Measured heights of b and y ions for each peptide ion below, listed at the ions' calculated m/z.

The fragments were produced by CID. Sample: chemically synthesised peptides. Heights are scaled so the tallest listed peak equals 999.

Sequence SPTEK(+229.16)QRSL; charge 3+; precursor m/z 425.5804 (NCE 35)
```
[185.0921,130] b2
[219.1339,20] y2
[286.1397,80] b3
[375.2350,80] y3
[386.7238,150] b5(2+)
[415.1823,40] b4
[430.7794,200] y5(2+)
[450.7531,30] b6(2+)
[495.3007,380] y6(2+)
[503.2936,150] y4
[528.8036,100] b7(2+)
[545.8245,999] y7(2+)
[572.3196,70] b8(2+)
[594.3509,90] y8(2+)
```

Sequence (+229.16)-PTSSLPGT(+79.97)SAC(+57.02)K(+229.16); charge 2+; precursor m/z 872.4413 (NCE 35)
```
[376.2757,330] y1
[428.2707,60] b2
[515.3027,100] b3
[536.3064,80] y2
[571.7775,10] y8(2+)
[602.3347,240] b4
[607.3435,90] y3
[615.2936,30] y9(2+)
[658.8096,30] y10(2+)
[694.3755,779] y4
[709.3334,40] y11(2+)
[715.4188,999] b5
[812.4716,100] b6
[932.4110,210] y6
[1029.4637,679] y7
[1137.5391,10] b9
[1142.5479,70] y8
[1208.5762,30] b10
[1229.5798,50] y9
[1316.6119,20] y10
[1368.6068,70] b11
[1417.6595,20] y11
```

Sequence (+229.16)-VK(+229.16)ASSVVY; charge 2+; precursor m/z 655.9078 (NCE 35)
```
[281.1496,10] y2
[329.2386,20] b1
[422.7865,40] b4(2+)
[466.3025,240] b5(2+)
[515.8367,739] b6(2+)
[565.3709,999] b7(2+)
[931.5977,20] b5
[982.5771,30] y7
[1030.6661,40] b6
```

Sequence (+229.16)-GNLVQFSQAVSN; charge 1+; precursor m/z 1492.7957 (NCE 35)
```
[514.3187,70] b3
[613.3871,150] b4
[741.4457,210] b5
[888.5141,230] b6
[975.5461,130] b7
[1103.6046,300] b8
[1174.6418,609] b9
[1273.7102,999] b10
[1360.7422,400] b11
```

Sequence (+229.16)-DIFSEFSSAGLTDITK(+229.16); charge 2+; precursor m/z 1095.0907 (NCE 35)
```
[345.1971,320] b1
[376.2757,220] y1
[458.2812,290] b2
[477.3234,330] y2
[590.4075,999] y3
[605.3496,330] b3
[684.8823,10] y11(2+)
[692.3817,300] b4
[705.4344,260] y4
[806.4821,380] y5
[821.4243,939] b5
[866.4537,20] y14(2+)
[919.5662,200] y6
[922.9958,30] y15(2+)
[968.4927,519] b6
[976.5876,729] y7
[1047.6248,420] y8
[1055.5247,410] b7
[1134.6567,420] y9
[1142.5568,240] b8
[1213.5939,340] b9
[1221.6888,649] y10
[1270.6154,260] b10
[1368.7572,779] y11
[1383.6993,270] b11
[1484.7471,120] b12
[1497.7998,200] y12
[1584.8318,290] y13
[1599.7739,729] b13
[1712.8580,180] b14
[1731.9003,250] y14
[1813.9058,100] b15
[1844.9843,160] y15
```

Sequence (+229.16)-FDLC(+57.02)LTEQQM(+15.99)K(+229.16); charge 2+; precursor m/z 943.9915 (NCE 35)
```
[376.2757,180] y1
[377.2386,120] b1
[492.2656,999] b2
[505.2629,10] y6(2+)
[523.3112,70] y2
[561.8049,10] y7(2+)
[605.3496,240] b3
[651.3697,120] y3
[698.3623,50] y9(2+)
[765.3802,270] b4
[779.4283,250] y4
[878.4644,320] b5
[908.4709,190] y5
[979.5120,220] b6
[1009.5186,270] y6
[1108.5546,380] b7
[1122.6027,140] y7
[1236.6132,220] b8
[1282.6333,210] y8
[1364.6718,190] b9
[1395.7173,440] y9
[1510.7443,130] y10
[1511.7072,150] b10
```

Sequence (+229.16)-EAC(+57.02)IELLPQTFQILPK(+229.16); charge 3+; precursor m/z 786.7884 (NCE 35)
```
[376.2757,97] y1
[414.2812,32] y5(2+)
[473.3285,999] y2
[586.4125,338] y3
[602.3686,129] y8(2+)
[650.8950,242] y9(2+)
[699.4966,113] y4
[703.3646,16] b4
[707.4370,32] y10(2+)
[827.5552,129] y5
[828.5003,258] y12(2+)
[832.4072,48] b5
[945.4913,113] b6
[974.6236,32] y6
[1058.5753,644] b7
[1283.6866,16] b9
[1300.7826,32] y9
[1531.8027,16] b11
```

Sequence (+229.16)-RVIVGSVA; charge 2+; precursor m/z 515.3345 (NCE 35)
```
[189.1234,30] y2
[333.1768,10] y4
[349.2498,80] b4(2+)
[377.7605,80] b5(2+)
[386.2713,80] b1
[421.2765,460] b6(2+)
[432.2453,20] y5
[470.8107,999] b7(2+)
[485.3397,110] b2
[545.3293,10] y6
[598.4238,70] b3
[644.3978,40] y7
[697.4922,70] b4
[754.5137,60] b5
[841.5457,260] b6
[940.6141,20] b7
```

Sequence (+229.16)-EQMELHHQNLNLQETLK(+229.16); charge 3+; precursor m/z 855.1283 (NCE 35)
```
[359.2128,60] b1
[360.2287,20] y4(2+)
[376.2757,320] y1
[480.8000,10] y6(2+)
[487.2714,80] b2
[489.3598,270] y2
[499.2523,140] b6(2+)
[567.7818,370] b7(2+)
[590.4075,500] y3
[618.3119,100] b3
[631.8111,629] b8(2+)
[688.8326,669] b9(2+)
[715.4142,30] y10(2+)
[719.4501,539] y4
[745.3746,659] b10(2+)
[747.3544,679] b4
[783.9437,799] y11(2+)
[802.3961,999] b11(2+)
[847.5087,140] y5
[858.9381,100] b12(2+)
[860.4385,420] b5
[909.0152,330] y13(2+)
[922.9674,539] b13(2+)
[960.5927,350] y6
[973.5365,60] y14(2+)
[987.4886,400] b14(2+)
[997.4974,909] b6
[1038.0126,80] b15(2+)
[1039.0568,50] y15(2+)
[1074.6356,460] y7
[1094.5546,100] b16(2+)
[1103.0861,40] y16(2+)
[1134.5564,170] b7
[1187.7197,180] y8
[1262.6149,30] b8
[1301.7626,300] y9
[1429.8212,130] y10
[1566.8801,20] y11
```

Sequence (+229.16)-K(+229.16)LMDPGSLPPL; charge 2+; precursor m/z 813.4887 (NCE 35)
```
[229.1547,30] y2
[326.2074,669] y3
[439.2915,20] y4
[550.8306,20] b6(2+)
[587.4281,20] b1
[594.3466,150] b7(2+)
[650.8886,709] b8(2+)
[680.3978,370] y7
[699.4150,240] b9(2+)
[700.5121,160] b2
[747.9413,40] b10(2+)
[795.4247,30] y8
[831.5527,30] b3
[946.5796,659] b4
[1100.6538,20] b6
[1187.6858,70] b7
[1300.7699,999] b8
```

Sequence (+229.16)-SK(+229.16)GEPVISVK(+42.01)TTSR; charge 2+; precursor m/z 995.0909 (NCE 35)
```
[317.2022,20] b1
[363.1987,20] y3
[464.2463,50] y4
[585.3683,110] b7(2+)
[628.8843,80] b8(2+)
[629.8537,70] y11(2+)
[634.3519,120] y5
[674.4601,170] b2
[678.4186,40] b9(2+)
[731.4816,180] b3
[733.4203,90] y6
[763.4713,120] b10(2+)
[813.9952,100] b11(2+)
[820.4523,280] y7
[836.9934,170] y13(2+)
[860.5242,979] b4
[864.5190,50] b12(2+)
[908.0350,140] b13(2+)
[933.5364,200] y8
[957.5770,70] b5
[1032.6047,30] y9
[1056.6454,270] b6
[1129.6576,999] y10
[1169.7294,290] b7
[1256.7615,120] b8
[1258.7002,90] y11
[1315.7216,300] y12
[1355.8298,120] b9
[1525.9354,100] b10
[1626.9830,20] b11
[1672.9795,50] y13
[1728.0308,10] b12
[1815.0627,110] b13
```